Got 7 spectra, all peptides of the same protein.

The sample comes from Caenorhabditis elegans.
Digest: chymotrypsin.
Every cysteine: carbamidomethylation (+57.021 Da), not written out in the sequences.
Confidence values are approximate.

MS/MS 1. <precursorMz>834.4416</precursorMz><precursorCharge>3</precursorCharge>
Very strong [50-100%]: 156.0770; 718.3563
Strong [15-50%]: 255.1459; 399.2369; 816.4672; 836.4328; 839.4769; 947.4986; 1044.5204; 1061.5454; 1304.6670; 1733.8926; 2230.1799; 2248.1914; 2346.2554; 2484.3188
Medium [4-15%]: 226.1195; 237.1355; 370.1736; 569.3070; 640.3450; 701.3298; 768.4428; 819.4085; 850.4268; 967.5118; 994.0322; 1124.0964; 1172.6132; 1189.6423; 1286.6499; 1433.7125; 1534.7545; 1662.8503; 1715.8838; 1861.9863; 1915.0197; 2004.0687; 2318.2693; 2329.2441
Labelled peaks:
- y1, 156.08
- y2-H2O, 237.14
- y2, 255.15
- y3, 370.17
- b3, 399.24
- y5, 569.31
- y6, 640.35
- b6-NH3, 701.33
- b6, 718.36
- y7, 768.44
- b7, 819.41
- y8, 839.48
- b8, 947.50
- b18-NH3(2+), 994.03
- b9-NH3, 1044.52
- b9, 1061.55
- b20(2+), 1124.10
- b10-NH3, 1172.61
- b10, 1189.64
- b11-H2O, 1286.65
- b11, 1304.67
- b12, 1433.71
- b13, 1534.75
- b14, 1662.85
- b15-H2O, 1715.88
- b15, 1733.89
- b16, 1861.99
- b17-H2O, 1915.02
- b18, 2004.07
- b20-NH3, 2230.18
- a21, 2318.27
- b21-NH3, 2329.24
- b21, 2346.26
Match: RIEFGDTKNKDETKAKAAKDVH (confident)

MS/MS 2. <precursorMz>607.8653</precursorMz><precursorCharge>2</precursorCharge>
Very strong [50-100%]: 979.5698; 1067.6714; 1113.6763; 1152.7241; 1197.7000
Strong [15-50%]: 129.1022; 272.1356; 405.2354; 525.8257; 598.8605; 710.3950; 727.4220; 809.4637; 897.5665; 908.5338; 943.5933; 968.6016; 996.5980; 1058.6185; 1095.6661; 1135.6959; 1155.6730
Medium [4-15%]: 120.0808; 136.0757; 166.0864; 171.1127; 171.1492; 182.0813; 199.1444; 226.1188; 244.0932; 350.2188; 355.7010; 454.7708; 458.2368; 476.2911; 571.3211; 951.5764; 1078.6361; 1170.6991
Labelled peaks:
- int VA, 171.11
- int VV-CO, 171.15
- int VV, 199.14
- b2, 272.14
- b6-NH3(2+), 355.70
- b7-NH3(2+), 405.24
- b8-NH3(2+), 454.77
- b4, 458.24
- b5, 571.32
- p-H2O(2+), 598.86
- b6-NH3, 710.40
- b6, 727.42
- b7-NH3, 809.46
- b8-NH3, 908.53
- y9, 943.59
- a9, 968.60
- b9-NH3, 979.57
- b9, 996.60
- y10, 1058.62
- a10, 1067.67
- b10-NH3, 1078.64
- b10, 1095.67
Match: RDSVIRVVAVT (confident)

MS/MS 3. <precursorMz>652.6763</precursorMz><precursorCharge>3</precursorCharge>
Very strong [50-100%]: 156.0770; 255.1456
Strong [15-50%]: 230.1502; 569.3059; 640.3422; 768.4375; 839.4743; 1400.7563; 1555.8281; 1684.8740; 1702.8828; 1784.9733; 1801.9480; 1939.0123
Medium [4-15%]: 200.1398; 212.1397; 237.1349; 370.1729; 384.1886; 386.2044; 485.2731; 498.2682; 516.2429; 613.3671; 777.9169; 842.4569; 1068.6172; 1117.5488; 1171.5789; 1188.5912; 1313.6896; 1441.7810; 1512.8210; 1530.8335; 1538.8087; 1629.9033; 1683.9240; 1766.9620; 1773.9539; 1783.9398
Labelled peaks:
- y1, 156.08
- int KA, 200.14
- int TK-H2O, 212.14
- int TK, 230.15
- y2-H2O, 237.13
- y2, 255.15
- y3, 370.17
- b4-H2O, 384.19
- int AAKD, 386.20
- y4, 498.27
- b5, 516.24
- y5, 569.31
- y6, 640.34
- y7, 768.44
- y14(2+), 777.92
- y8, 839.47
- y10, 1068.62
- b10, 1117.55
- b11, 1188.59
Match: GDTKNKDETKAKAAKDVH (confident)

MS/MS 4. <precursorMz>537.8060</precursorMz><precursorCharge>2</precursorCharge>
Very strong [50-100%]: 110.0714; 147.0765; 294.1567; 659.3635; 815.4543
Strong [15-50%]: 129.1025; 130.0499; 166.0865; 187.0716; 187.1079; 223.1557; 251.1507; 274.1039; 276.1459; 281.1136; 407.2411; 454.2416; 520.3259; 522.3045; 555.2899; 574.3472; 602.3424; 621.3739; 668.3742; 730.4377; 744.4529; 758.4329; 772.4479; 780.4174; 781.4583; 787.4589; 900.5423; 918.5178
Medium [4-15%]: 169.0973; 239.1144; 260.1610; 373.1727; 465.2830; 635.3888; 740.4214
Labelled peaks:
- immonium H, 110.07
- a2, 129.10
- y1-NH3, 130.05
- y1, 147.08
- int HL-CO, 223.16
- int TH, 239.11
- int HL, 251.15
- y2, 260.16
- b3-H2O, 276.15
- b3, 294.16
- b4, 407.24
- y4, 454.24
- int HLIT, 465.28
- b5, 520.33
- y5, 555.29
- b6, 621.37
- y6, 668.37
- a7, 730.44
- b7-H2O, 740.42
- b7, 758.43
- y7, 781.46
- a8, 787.46
- b8, 815.45
- y8, 918.52
Match: GVHLITHGIQ (confident)

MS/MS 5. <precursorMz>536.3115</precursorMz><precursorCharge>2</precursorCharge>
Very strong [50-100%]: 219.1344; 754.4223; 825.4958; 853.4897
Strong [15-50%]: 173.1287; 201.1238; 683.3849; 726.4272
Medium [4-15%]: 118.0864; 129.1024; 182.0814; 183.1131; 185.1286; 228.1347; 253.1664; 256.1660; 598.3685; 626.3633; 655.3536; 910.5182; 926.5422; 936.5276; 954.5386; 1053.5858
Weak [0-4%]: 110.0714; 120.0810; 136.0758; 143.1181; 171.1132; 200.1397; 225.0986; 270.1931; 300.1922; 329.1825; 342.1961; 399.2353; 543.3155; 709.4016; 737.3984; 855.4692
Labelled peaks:
- y1, 118.09
- int AV-CO, 143.12
- int AV, 171.11
- int QV-CO, 200.14
- y2-H2O, 201.12
- y2, 219.13
- int QV, 228.13
- b2-NH3, 253.17
- b2, 270.19
- y3-H2O, 300.19
- int GAVT, 329.18
- b6(2+), 342.20
- b3, 399.24
- a5, 598.37
- b5, 626.36
- b6, 683.38
- a7, 726.43
- b7-NH3, 737.40
- b7, 754.42
- a8, 825.50
- b8, 853.49
- a9, 926.54
- b9-H2O, 936.53
- b9, 954.54
Match: LREQVGAVTV (confident)

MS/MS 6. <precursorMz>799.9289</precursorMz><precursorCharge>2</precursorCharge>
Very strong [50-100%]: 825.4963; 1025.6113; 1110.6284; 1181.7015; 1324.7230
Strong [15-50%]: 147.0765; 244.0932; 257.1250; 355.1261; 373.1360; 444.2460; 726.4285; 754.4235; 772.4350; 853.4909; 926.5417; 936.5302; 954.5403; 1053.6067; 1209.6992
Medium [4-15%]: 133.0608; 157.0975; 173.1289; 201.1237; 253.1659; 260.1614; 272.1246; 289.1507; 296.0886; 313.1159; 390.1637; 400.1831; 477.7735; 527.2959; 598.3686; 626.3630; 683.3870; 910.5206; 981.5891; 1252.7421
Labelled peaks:
- y1, 147.08
- int VG, 157.10
- int VT-CO, 173.13
- int VT, 201.12
- int DQ, 244.09
- b2-NH3, 253.17
- y2-H2O, 257.13
- int GVD, 272.12
- y3-NH3, 373.14
- y3, 390.16
- int GVDQ, 400.18
- b9(2+), 477.77
- b4, 527.30
- a5, 598.37
- b5, 626.36
- b6, 683.39
- a7, 726.43
- b7, 754.42
- a8, 825.50
- b8, 853.49
- a9, 926.54
- b9-H2O, 936.53
- b9, 954.54
- a10, 1025.61
- b10, 1053.61
- b11, 1110.63
- a12, 1181.70
- b12, 1209.70
- b13, 1324.72
Match: LREQVGAVTVGVDQQ (confident)

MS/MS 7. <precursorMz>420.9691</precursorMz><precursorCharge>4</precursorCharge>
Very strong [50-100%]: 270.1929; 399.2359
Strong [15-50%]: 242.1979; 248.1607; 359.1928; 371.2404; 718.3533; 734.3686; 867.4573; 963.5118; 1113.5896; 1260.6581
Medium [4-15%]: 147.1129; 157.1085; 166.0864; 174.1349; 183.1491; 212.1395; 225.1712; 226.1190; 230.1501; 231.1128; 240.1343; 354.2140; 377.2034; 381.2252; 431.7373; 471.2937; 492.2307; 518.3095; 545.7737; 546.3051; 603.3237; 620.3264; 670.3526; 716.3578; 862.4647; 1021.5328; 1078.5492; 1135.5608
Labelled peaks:
- y1, 147.11
- y2-H2O, 230.15
- a2, 242.20
- y2, 248.16
- b2, 270.19
- y3-H2O, 359.19
- a3, 371.24
- y3, 377.20
- b3-H2O, 381.23
- b3, 399.24
- y7(2+), 431.74
- y4, 492.23
- a4, 518.31
- b4, 546.31
- b5, 603.32
- y5, 620.33
- y6-H2O, 716.36
- b6, 718.35
- y6, 734.37
- y7, 862.46
- y8, 963.51
- y9, 1078.55
- y10, 1135.56
Match: RIEFGDTKNKDETK (confident)

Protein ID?
Mitochondrial carrier (mtch-1, H2KYJ5).

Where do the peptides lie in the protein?
RDSVIRVVAVT (149-159), GVHLITHGIQ (218-227), RIEFGDTKNKDETK (232-245), RIEFGDTKNKDETKAKAAKDVH (232-253), GDTKNKDETKAKAAKDVH (236-253), LREQVGAVTV (319-328), LREQVGAVTVGVDQQ (319-333).

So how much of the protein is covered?
58 of 342 residues, which is 17%.